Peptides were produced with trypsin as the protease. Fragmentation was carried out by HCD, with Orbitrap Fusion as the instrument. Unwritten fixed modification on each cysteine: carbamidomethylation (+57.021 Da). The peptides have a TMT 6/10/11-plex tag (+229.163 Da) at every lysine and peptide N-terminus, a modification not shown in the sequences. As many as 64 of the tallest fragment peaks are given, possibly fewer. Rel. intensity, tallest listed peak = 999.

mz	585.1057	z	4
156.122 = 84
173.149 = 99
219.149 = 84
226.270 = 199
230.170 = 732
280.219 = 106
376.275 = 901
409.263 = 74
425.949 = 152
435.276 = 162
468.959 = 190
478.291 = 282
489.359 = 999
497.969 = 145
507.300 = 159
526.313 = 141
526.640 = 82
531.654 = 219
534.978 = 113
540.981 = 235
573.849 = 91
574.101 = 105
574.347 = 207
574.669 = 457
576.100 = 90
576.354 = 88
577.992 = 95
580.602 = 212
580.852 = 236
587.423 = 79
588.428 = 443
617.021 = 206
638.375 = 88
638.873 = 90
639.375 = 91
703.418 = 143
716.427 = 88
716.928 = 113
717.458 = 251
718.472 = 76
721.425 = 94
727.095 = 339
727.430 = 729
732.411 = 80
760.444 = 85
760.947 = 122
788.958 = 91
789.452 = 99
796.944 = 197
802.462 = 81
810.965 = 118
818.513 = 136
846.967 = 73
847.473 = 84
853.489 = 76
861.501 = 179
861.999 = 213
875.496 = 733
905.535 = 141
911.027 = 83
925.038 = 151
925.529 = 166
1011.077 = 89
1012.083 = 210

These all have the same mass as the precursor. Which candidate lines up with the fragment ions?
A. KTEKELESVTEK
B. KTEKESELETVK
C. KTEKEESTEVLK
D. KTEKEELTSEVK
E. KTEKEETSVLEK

KTEKEESTEVLK, labeled C. The b and y ions that match come to 5 for A, 8 for B, 19 for C, 8 for D and 11 for E.

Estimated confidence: 99%
Explained peaks: 489.359 y2, 376.275 y1, 875.496 b9++, 230.170 cleaved tag, 588.428 y3, 478.291 b6+++, 717.458 y4, 580.852 precursor-NH3++++, 540.981 b8+++, 580.602 precursor-H2O++++, 617.021 b10+++, 435.276 b5+++, 507.300 b7+++, 925.038 b10++, 905.535 y6, 818.513 y5, 760.947 y9++, 810.965 b8++, 716.928 b6++, 760.444 b7++, 802.462 b8-NH3++, 587.423 b1, 409.263 b3++